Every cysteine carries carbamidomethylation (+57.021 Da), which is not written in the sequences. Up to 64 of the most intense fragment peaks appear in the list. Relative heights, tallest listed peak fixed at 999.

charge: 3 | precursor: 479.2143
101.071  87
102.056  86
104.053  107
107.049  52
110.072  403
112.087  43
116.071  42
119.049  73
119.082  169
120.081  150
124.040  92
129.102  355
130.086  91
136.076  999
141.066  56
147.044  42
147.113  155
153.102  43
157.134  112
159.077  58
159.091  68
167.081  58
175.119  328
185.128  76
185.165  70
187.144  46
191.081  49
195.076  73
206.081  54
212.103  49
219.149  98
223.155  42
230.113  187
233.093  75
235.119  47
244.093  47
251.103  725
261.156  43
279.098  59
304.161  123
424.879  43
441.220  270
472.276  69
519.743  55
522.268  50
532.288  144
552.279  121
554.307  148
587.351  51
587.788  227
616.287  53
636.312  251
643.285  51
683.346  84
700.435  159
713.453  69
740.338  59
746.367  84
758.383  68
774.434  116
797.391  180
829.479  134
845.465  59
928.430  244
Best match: GM(+15.99)AENDHLTFER - fairly high
Precursor mass error: +0.9 ppm
Explained intensity: 18%
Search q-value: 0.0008
Organism: Dicentrarchus labrax
Observed mass: 1434.621 Da
Stretches of unproven order: G1-M2, A3-L8, T9-F10
Matched peaks: 102.056 [imm(E)], 104.053 [imm(M)], 110.072 [imm(H)], 112.087 [imm(R-NH3)], 120.081 [imm(F)], 141.066 [b2-CH4SO], 175.119 [y1], 212.103 [b3-CH4SO], 304.161 [y2], 552.279 [y4], 616.287 [y10(2+)]

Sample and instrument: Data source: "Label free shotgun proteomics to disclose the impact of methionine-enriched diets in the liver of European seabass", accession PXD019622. Organism: Dicentrarchus labrax. Sample details: material: liver; time: 85 days of feeding. The enzyme used for digestion was trypsin. Which instrument? Q Exactive.